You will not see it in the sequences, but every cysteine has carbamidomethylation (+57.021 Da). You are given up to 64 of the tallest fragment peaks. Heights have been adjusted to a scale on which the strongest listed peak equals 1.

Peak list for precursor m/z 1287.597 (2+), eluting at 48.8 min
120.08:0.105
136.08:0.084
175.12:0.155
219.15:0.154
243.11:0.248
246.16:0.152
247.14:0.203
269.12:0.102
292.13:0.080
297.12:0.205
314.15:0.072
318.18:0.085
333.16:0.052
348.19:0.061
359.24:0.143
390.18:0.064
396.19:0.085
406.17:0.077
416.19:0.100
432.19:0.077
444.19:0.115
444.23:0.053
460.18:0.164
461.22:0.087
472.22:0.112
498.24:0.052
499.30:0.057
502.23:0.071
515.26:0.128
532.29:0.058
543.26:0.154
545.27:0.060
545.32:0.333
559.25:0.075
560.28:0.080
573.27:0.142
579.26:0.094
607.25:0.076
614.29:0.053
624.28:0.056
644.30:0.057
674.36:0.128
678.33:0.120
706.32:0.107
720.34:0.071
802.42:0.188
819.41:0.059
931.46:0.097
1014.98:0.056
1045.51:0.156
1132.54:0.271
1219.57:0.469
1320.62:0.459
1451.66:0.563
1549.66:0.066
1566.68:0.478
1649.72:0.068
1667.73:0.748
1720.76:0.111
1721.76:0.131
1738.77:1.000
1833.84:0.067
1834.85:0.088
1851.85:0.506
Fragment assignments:
120.08 → imm(F)
136.08 → imm(Y)
175.12 → y1
219.15 → a2
243.11 → internal-ANG
246.16 → y2
247.14 → b2
292.13 → internal-GAY
314.15 → internal-ANGA
318.18 → b3
333.16 → internal-FAN
348.19 → internal-AYL
359.24 → y3
390.18 → internal-FANG
406.17 → internal-NGAY
444.19 → internal-QEW
472.22 → b5-NH3
532.29 → a6
543.26 → b6-NH3
545.32 → y4
560.28 → b6
674.36 → y5
706.32 → b7-NH3
802.42 → y6
819.41 → b8-NH3
931.46 → y7
1045.51 → y8
1132.54 → y9
1219.57 → y10
1320.62 → y11
1451.66 → y12
1549.66 → y13-NH3
1566.68 → y13
1649.72 → y14-H2O
1667.73 → y14
1720.76 → y15-H2O
1721.76 → y15-NH3
1738.77 → y15
1833.84 → y16-H2O
1834.85 → y16-NH3
1851.85 → y16
Rank 1: VFANGAYLATDMTSSNEQEWLAR - 0.99
Formula: C112H168N30O38S
Matched intensity: 80%
Bond coverage: 19 of 22
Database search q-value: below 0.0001

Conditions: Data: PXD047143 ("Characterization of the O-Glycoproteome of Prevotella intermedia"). The sample was prepared from Prevotella intermedia ATCC 25611 = DSM 20706. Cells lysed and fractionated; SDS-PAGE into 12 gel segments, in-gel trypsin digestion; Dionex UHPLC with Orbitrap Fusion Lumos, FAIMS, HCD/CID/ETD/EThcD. Recorded for this sample: strain: ATCC 25611. Proteolytic enzyme: trypsin. Instrument = Orbitrap Fusion Lumos.